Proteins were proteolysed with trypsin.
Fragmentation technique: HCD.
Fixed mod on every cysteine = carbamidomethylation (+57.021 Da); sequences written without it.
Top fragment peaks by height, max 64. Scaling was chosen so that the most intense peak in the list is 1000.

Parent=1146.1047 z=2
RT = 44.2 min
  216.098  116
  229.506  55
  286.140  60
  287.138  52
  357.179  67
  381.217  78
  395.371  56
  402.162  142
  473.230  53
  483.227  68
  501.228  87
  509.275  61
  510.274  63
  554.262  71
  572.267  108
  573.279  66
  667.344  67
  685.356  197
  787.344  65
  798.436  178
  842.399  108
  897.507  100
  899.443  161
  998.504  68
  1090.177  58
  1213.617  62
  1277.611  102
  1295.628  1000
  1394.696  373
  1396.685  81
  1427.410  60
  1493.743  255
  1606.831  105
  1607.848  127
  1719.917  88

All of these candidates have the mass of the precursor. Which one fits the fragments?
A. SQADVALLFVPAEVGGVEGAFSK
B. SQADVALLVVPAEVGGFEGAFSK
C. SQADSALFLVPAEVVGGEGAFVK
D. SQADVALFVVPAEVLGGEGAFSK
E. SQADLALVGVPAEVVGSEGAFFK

The answer is B.

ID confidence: very high
Identified fragments: 216.098: b2, 286.140: ADV internal, 287.138: b3, 357.179: ADVA internal, 381.217: y3, 402.162: b4, 483.227: b5-H2O, 501.228: b5, 509.275: y5, 554.262: b6-H2O, 572.267: b6, 667.344: b7-H2O, 685.356: b7, 798.436: b8, 842.399: y8, 897.507: b9, 899.443: y9, 998.504: y10, 1277.611: y13-H2O, 1295.628: y13, 1394.696: y14, 1493.743: y15, 1606.831: y16, 1607.848: y16 13C, 1719.917: y17